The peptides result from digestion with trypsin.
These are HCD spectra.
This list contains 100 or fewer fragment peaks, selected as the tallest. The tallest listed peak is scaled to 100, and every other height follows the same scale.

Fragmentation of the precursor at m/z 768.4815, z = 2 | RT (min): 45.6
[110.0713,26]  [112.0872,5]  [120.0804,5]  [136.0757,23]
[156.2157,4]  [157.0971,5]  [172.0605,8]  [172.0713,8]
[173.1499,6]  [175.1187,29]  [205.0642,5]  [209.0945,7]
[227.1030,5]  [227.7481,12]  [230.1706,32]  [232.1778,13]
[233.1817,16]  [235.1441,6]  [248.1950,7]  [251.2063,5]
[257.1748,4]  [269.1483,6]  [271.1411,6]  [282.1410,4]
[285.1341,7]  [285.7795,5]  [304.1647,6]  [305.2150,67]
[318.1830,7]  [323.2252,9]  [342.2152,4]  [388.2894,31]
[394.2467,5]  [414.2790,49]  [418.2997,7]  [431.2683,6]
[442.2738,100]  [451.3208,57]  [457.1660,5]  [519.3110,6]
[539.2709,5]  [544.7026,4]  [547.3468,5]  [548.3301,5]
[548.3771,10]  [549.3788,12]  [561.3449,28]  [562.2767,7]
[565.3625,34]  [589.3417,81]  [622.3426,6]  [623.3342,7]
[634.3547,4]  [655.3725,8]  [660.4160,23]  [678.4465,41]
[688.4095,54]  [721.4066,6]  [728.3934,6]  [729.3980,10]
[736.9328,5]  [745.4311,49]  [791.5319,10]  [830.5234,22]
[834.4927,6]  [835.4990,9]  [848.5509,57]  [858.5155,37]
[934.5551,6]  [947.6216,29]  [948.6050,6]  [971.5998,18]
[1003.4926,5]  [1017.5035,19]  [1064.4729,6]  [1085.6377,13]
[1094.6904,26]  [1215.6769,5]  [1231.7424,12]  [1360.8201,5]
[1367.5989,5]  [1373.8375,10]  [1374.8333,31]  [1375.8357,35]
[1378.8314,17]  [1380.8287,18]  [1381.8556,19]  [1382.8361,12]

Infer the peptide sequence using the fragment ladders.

The precursor, m/z 768.4815 with charge state 2+, has neutral mass 1534.948 Da.

y series, C-terminal residue first, counted from water plus a proton (19.018):
y1 451.3208: +432.3030 = K(+304.21)
y2 565.3625: +114.0417 = N
y3 678.4465: +113.0840 = L/I
y4 791.5319: +113.0854 = L/I
y5 848.5509: +57.0190 = G
y6 947.6216: +99.0707 = V
y7 1094.6904: +147.0688 = F
MH+ - last y ion: 441.27 = H with the terminal +304.21

Reading from the N-terminal end, the b series starts at a proton (1.007):
b1 442.2738: +441.2665 = H with the terminal +304.21
b2 589.3417: +147.0679 = F
b3 688.4095: +99.0678 = V
b4 745.4311: +57.0216 = G
b5 858.5155: +113.0844 = L/I
b6 971.5998: +113.0843 = L/I
b7 1085.6377: +114.0379 = N
From the last b ion up to MH+ less water: 432.31 = K(+304.21)

The matched sequence, [TMTpro]-HFVGILNK[TMTpro], has a theoretical mass of 1534.948 Da. The masses do not tell L from I, so that choice is not read from the ladders.

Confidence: 99%
Marked peaks:
110.0713	imm H
120.0804	imm F
157.0971	int(VG)
304.1647	int(FVG)
305.2150	cleaved tag
414.2790	a1
442.2738	b1
451.3208	y1
561.3449	a2
565.3625	y2
589.3417	b2
660.4160	a3
678.4465	y3
688.4095	b3
745.4311	b4
791.5319	y4
830.5234	a5
848.5509	y5
858.5155	b5
947.6216	y6
971.5998	b6
1085.6377	b7
1094.6904	y7